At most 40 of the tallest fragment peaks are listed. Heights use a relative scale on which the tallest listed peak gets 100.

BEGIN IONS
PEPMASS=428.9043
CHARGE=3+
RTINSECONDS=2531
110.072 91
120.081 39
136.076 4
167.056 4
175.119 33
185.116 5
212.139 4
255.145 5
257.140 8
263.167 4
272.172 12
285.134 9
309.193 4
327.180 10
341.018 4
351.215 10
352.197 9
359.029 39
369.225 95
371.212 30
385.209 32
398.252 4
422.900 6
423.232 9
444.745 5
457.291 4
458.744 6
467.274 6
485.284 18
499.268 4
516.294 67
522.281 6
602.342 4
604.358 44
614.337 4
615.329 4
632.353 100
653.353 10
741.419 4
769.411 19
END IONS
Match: RQLSFHFPPR
Reliability: 99%
Lower-ranked matches: none
Molecular formula: C60H89N19O13
Calculated monoisotopic mass: 1283.6887 Da
Precursor mass error: +1.8 ppm
Intensity explained: 86%
Cleavages seen: 7 of 9
Source protein: TLD domain-containing protein 2 (TLDC2, A0PJX2)
Position in protein: 62-71
Organism: Homo sapiens
Residues the ladder does not order: R1-L3
Fragment matches:
110.072: imm(H)
120.081: imm(F)
175.119: y1
185.116: y3++
255.145: y2-NH3
257.140: int. FH-CO
272.172: y2
285.134: int. FH
327.180: y5++
351.215: y3-H2O
352.197: y3-NH3
369.225: y3
385.209: b6++
398.252: b3
422.900: precursor-H2O+++
423.232: precursor-NH3+++
457.291: a4
458.744: b7++
467.274: b4-H2O
485.284: b4
499.268: y4-NH3
516.294: y4
604.358: a5
614.337: b5-H2O
615.329: b5-NH3
632.353: b5
653.353: y5
741.419: a6
769.411: b6

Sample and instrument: In terms of species, the sample is from Homo sapiens. Which fragmentation method? HCD.